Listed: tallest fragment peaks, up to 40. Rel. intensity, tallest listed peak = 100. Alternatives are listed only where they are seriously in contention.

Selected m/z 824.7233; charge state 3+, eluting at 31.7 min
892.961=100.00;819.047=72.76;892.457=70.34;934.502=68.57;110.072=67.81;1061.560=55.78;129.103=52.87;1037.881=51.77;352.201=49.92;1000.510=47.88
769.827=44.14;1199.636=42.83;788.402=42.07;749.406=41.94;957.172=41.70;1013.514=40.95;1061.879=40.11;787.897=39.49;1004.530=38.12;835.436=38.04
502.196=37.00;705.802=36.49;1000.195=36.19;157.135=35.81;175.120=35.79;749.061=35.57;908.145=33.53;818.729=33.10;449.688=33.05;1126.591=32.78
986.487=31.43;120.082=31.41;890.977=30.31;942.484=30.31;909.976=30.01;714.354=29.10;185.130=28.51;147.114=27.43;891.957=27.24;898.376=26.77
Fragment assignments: Imm-H 110.072 | Imm-F 120.082 | y1 175.120 | b8^2+ 449.688 | b4 502.196 | b12^2+ 705.802 | b13^2+ 769.827 | y13^2+ 787.897 | y13^2+ 13C 788.402 | p-H2O^3+ 818.729 | p-NH3^3+ 819.047 | y7 835.436 | b8 898.376 | y8 934.502 | y10 1199.636
Hits:
#1 RDDDATHSPMFHQVEGLFVDR - 0.90
Theoretical neutral mass: 2471.1288 Da | Precursor error: +7.8 ppm | Matched intensity: 38% | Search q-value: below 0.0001 | Protein's organism: Acididesulfobacillus acetoxydans | Precursor neutral mass: 2471.148 Da | Residues the ladder does not order: R1-D4, A5-S8, P9-F11, E15-D20

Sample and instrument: The sample derives from Acididesulfobacillus acetoxydans. Sample details: strain: DSM 29876; material: cells; medium: anoxic basal medium with glycerol and yeast extract; time: mid-exponential phase; treatment: nitrate as electron acceptor (20 mM nitrate). For digestion, trypsin was used. The instrument in this experiment was Orbitrap Exploris 480; ions were fragmented by HCD.